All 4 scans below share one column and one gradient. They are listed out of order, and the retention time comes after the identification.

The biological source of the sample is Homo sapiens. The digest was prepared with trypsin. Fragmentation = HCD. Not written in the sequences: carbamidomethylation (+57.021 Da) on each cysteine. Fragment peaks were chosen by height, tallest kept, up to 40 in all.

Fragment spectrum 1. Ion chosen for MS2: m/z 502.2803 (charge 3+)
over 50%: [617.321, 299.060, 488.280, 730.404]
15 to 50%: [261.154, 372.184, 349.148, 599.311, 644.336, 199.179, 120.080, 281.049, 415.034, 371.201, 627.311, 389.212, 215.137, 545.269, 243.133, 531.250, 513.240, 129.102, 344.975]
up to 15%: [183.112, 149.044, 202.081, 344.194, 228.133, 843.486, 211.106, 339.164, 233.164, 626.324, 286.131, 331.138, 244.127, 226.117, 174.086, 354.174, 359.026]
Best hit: NSFITVLIEVQNK
P(correct): 99%
Matched peaks: y2 = 261.154 | y3 = 389.212 | y4 = 488.280 | y5 = 617.321 | y6 = 730.404 | y7 = 843.486 | b2 = 202.081 | b3 = 349.148 | y1-H2O = 129.102 | y2-NH3 = 244.127 | y3-H2O = 371.201 | y3-NH3 = 372.184 | y5-H2O = 599.311 | b3-H2O = 331.138 | b5-H2O = 545.269 | b6-H2O = 644.336 | a2 = 174.086 | int IT = 215.137 | int VQ = 228.133 | int IE = 243.133 | immonium F = 120.080
tR = 48.8 min

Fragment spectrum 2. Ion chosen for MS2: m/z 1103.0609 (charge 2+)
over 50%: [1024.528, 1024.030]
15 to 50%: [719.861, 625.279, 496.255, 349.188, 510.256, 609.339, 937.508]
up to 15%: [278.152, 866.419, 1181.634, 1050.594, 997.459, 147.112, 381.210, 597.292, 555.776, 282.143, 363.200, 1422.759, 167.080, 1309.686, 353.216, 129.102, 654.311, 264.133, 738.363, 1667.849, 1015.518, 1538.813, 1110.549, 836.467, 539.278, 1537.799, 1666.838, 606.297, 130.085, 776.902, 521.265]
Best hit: ASPPSVEDLQMLTNILFAMK
P(correct): 99%
Matched peaks: y1 = 147.112 | y2 = 278.152 | y3 = 349.188 | y4 = 496.255 | y5 = 609.339 | y7 = 836.467 | y8 = 937.508 | y9 = 1050.594 | y10 = 1181.634 | y11 = 1309.686 | y12 = 1422.759 | y13 = 1537.799 | y14 = 1666.838 | y18++ = 1024.030 | b6 = 539.278 | y1-H2O = 129.102 | y1-NH3 = 130.085 | y18-NH3++ = 1015.518 | b6-H2O = 521.265 | int SPP-H2O = 264.133 | int SPP = 282.143 | int PPSV = 381.210 | int PPSVE = 510.256 | int PPSVED = 625.279 | y18++ isotope = 1024.528 | y13 isotope = 1538.813 | y14 isotope = 1667.849
tR = 56.2 min

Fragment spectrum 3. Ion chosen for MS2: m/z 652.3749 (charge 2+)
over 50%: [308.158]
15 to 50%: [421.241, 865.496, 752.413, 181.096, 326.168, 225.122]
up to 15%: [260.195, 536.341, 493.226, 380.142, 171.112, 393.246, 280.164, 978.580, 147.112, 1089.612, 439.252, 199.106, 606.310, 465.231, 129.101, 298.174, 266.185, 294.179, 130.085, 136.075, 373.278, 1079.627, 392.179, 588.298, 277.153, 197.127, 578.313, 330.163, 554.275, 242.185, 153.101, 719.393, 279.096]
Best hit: (ac)-VPSLLTDYILK
P(correct): 99%
Matched peaks: y1 = 147.112 | y2 = 260.195 | y3 = 373.278 | y4 = 536.341 | y6 = 752.413 | y7 = 865.496 | y8 = 978.580 | b3 = 326.168 | b4 = 439.252 | y1-H2O = 129.101 | y1-NH3 = 130.085 | y2-H2O = 242.185 | b3-H2O = 308.158 | b4-H2O = 421.241 | a3 = 298.174 | int YI = 277.153 | int DY = 279.096 | int LTD = 330.163 | int TDY = 380.142 | int DYI = 392.179 | int LTDY = 493.226 | immonium Y = 136.075
tR = 56.2 min

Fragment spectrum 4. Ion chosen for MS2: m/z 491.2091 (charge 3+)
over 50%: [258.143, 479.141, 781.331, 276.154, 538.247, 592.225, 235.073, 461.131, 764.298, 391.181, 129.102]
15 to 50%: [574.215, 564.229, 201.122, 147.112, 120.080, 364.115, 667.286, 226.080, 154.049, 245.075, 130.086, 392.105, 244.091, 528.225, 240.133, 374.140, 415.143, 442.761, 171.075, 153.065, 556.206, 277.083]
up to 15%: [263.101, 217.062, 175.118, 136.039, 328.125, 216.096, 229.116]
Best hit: SM(ox)EDLVNEFDEK
P(correct): 99%
Matched peaks: y1 = 147.112 | y2 = 276.154 | y3 = 391.181 | y4 = 538.247 | y5 = 667.286 | y6 = 781.331 | b2 = 235.073 | b3 = 364.115 | b4 = 479.141 | b5 = 592.225 | y1-H2O = 129.102 | y1-NH3 = 130.086 | y2-H2O = 258.143 | y6-NH3 = 764.298 | b2-CH4SO = 171.075 | b2-H2O = 217.062 | b4-CH4SO = 415.143 | b4-H2O = 461.131 | b5-CH4SO = 528.225 | b5-H2O = 574.215 | a5 = 564.229 | int DL-CO = 201.122 | int NE-CO = 216.096 | int NE-H2O = 226.080 | int DL = 229.116 | int NE = 244.091 | int ED = 245.075 | int FD = 263.101 | int M(ox)E = 277.083 | immonium F = 120.080
tR = 35.3 min